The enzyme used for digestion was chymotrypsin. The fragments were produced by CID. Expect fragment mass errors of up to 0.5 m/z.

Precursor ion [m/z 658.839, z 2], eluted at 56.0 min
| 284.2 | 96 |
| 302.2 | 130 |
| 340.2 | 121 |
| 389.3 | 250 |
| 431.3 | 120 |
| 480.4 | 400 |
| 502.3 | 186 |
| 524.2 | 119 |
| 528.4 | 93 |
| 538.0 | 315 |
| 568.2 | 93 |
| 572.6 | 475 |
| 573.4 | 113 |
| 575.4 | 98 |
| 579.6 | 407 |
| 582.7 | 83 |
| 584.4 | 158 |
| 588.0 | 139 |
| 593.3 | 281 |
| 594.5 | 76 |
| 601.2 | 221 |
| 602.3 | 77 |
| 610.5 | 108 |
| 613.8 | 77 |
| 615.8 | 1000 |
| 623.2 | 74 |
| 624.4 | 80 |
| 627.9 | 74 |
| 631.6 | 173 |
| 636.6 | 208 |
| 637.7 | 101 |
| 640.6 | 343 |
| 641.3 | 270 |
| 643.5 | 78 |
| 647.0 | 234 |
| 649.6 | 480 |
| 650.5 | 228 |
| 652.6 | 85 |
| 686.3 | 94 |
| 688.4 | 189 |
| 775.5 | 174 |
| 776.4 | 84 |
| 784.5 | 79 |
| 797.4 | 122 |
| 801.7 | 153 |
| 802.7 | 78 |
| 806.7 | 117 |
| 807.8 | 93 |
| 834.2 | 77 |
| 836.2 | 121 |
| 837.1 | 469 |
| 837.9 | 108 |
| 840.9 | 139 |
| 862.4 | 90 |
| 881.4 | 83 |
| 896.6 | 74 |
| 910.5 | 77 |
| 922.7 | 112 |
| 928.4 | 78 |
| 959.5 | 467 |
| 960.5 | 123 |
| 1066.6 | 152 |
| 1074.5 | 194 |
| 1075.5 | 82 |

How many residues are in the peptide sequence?
Peptide length = 12 residues.

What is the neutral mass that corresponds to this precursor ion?
In daltons, 1315.663, from (m/z − 1.00728) × 2.

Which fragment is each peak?
- b3-H2O, 340.2
- y3, 389.3
- y9 2+, 480.4
- y4, 502.3
- b5-H2O, 524.2
- y10 2+, 538.0
- precursor-H2O 2+, 649.6
- b7, 686.3
- y6, 688.4
- y7, 775.5
- y7 M+1, 776.4
- b8-H2O, 797.4
- y8, 862.4
- b9-H2O, 910.5
- b9, 928.4
- y9, 959.5
- y9 M+1, 960.5
- b10-H2O, 1066.6
- y10, 1074.5
- y10 M+1, 1075.5

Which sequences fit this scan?
EIDPSSGEIRTL (prob. 99%)

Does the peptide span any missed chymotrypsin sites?
No missed sites.

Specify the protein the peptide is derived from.
Protocadherin-17 (PCDH17, O14917), residues 637 to 648.

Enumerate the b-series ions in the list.
b7 and b9.